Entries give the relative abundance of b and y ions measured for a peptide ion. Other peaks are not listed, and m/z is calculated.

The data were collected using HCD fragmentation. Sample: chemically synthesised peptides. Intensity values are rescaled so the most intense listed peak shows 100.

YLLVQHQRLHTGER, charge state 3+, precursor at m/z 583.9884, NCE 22
737.405/100% = y(12)^2
680.863/47% = y(11)^2
631.329/32% = y(10)^2
277.155/27% = b(2)
567.300/20% = y(9)^2
390.239/10% = b(3)
498.770/8% = y(8)^2
793.947/6% = y(13)^2
175.119/4% = y(1)
519.796/3% = b(8)^2
576.338/3% = b(9)^2
599.290/3% = y(5)
644.867/3% = b(10)^2
788.423/3% = b(13)^2
434.741/2% = y(7)^2
462.231/2% = y(4)
489.307/2% = b(4)
617.366/2% = b(5)
754.425/2% = b(6)
695.391/1% = b(11)^2
712.374/1% = y(6)

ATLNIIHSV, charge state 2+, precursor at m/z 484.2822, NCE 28
682.388/100% = y(6)
795.472/74% = y(7)
342.177/71% = y(3)
173.092/47% = b(2)
455.261/46% = y(4)
568.345/33% = y(5)
228.134/25% = y(4)^2
398.240/12% = y(7)^2
400.219/11% = b(4)
205.118/9% = y(2)
896.520/7% = y(8)
513.303/6% = b(5)
448.764/4% = y(8)^2
425.743/2% = b(8)^2
763.446/2% = b(7)
118.086/1% = y(1)
286.176/1% = b(3)
626.387/1% = b(6)
850.478/1% = b(8)

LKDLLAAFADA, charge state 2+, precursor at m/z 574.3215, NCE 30
205.082/100% = y(2)
725.456/65% = b(7)
872.524/48% = b(8)
654.419/32% = b(6)
276.119/27% = y(3)
943.561/26% = b(9)
583.381/21% = b(5)
470.297/19% = b(4)
423.187/17% = y(4)
357.213/12% = b(3)
242.186/10% = b(2)
1058.588/9% = b(10)
494.225/8% = y(5)
529.798/7% = b(10)^2
565.262/7% = y(6)
436.766/6% = b(8)^2
363.231/4% = b(7)^2
1034.552/3% = y(10)
678.346/2% = y(7)
472.284/1% = b(9)^2

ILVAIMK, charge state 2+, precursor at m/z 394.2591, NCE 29
561.343/100% = y(5)
674.427/53% = y(6)
278.153/45% = y(2)
227.175/30% = b(2)
462.274/28% = y(4)
391.237/18% = y(3)
147.113/11% = y(1)
397.281/8% = b(4)
326.244/2% = b(3)

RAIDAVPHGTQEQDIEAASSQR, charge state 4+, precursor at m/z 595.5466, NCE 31
759.868/100% = b(14)^2
748.358/46% = y(7)
619.316/43% = y(6)
477.242/32% = y(4)
548.279/32% = y(5)
626.362/26% = b(6)
638.326/25% = b(12)^2
573.804/21% = b(11)^2
527.294/14% = b(5)
702.355/13% = b(13)^2
816.410/13% = b(15)^2
880.932/11% = b(16)^2
390.210/10% = y(3)
456.257/8% = b(4)
506.915/6% = b(14)^3
175.119/5% = y(1)
860.474/4% = b(8)
861.442/4% = y(8)
303.178/3% = y(2)
313.685/3% = b(6)^2
509.775/3% = b(10)^2
976.469/3% = y(9)
425.886/2% = b(12)^3
916.450/2% = b(17)^2
274.643/1% = y(5)^2
430.741/1% = b(8)^2
431.225/1% = y(8)^2
459.251/1% = b(9)^2
468.572/1% = b(13)^3
917.495/1% = b(9)

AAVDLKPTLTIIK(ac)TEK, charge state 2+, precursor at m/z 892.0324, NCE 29
1185.709/100% = y(10)
357.177/25% = b(4)
470.261/19% = b(5)
1313.804/13% = y(11)
657.406/10% = y(11)^2
547.309/7% = y(4)
713.948/6% = y(12)^2
242.150/5% = b(3)
660.393/5% = y(5)
874.524/5% = y(7)
143.081/4% = b(2)
276.155/4% = y(2)
377.203/4% = y(3)
593.358/4% = y(10)^2
820.995/4% = y(14)^2
1088.656/4% = y(9)
147.113/2% = y(1)
598.356/2% = b(6)
771.461/2% = y(13)^2
1123.672/2% = b(11)
1236.756/2% = b(12)
773.477/1% = y(6)
856.514/1% = y(15)^2

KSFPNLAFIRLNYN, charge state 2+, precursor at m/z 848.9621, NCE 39
1334.722/100% = y(11)
1010.542/81% = y(8)
939.505/59% = y(7)
1237.669/38% = y(10)
133.061/37% = y(1)
1123.626/37% = y(9)
363.203/28% = b(3)
679.352/26% = y(5)
792.436/24% = y(6)
216.134/18% = b(2)
1174.673/17% = b(10)
296.124/15% = y(2)
523.251/5% = y(4)
1568.822/5% = y(13)

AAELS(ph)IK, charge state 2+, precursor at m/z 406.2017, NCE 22
143.081/100% = b(2)
669.322/98% = y(5)
740.359/50% = y(6)
540.279/29% = y(4)
147.113/23% = y(1)
427.195/23% = y(3)
370.683/22% = y(6)^2
272.124/16% = b(3)
260.197/9% = y(2)
335.165/7% = y(5)^2

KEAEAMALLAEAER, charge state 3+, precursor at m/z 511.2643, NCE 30
575.278/100% = y(5)
731.339/49% = b(7)
688.362/45% = y(6)
844.423/44% = b(8)
504.241/42% = y(4)
375.199/22% = y(3)
660.302/16% = b(6)
529.262/11% = b(5)
175.119/9% = y(1)
366.173/9% = b(7)^2
801.446/8% = y(7)
344.685/6% = y(6)^2
422.715/5% = b(8)^2
957.507/5% = b(9)
304.162/4% = y(2)
288.143/3% = y(5)^2
872.484/3% = y(8)
329.182/2% = b(3)
401.227/2% = y(7)^2
458.225/2% = b(4)
479.257/2% = b(9)^2
330.655/1% = b(6)^2

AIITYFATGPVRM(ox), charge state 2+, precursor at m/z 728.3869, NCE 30
894.450/100% = y(8)
747.382/74% = y(7)
185.128/64% = b(2)
676.345/64% = y(6)
575.297/63% = y(5)
1158.561/53% = y(10)
298.213/30% = b(3)
399.260/30% = b(4)
1057.514/30% = y(9)
518.276/27% = y(4)
1271.645/20% = y(11)
322.154/11% = y(2)
562.324/5% = b(5)

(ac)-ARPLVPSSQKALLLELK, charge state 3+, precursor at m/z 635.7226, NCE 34
579.361/100% = b(5)
260.197/31% = y(2)
799.529/28% = y(7)
147.113/23% = y(1)
480.293/20% = b(4)
978.537/19% = b(9)
589.338/18% = b(11)^2
270.156/13% = b(2)
763.446/12% = b(7)
728.492/11% = y(6)
850.478/11% = b(8)
502.324/10% = y(4)
615.408/10% = y(5)
927.624/10% = y(8)
663.903/8% = y(12)^2
389.239/7% = y(3)
645.880/7% = b(12)^2
464.315/5% = y(8)^2
823.485/5% = b(15)^2
571.861/3% = y(10)^2
367.209/2% = b(3)
382.227/2% = b(7)^2
702.422/2% = b(13)^2
818.506/2% = y(15)^2
1106.632/2% = b(10)
1142.714/2% = y(10)
1229.746/2% = y(11)
1326.799/2% = y(12)
338.711/1% = b(6)^2
676.414/1% = b(6)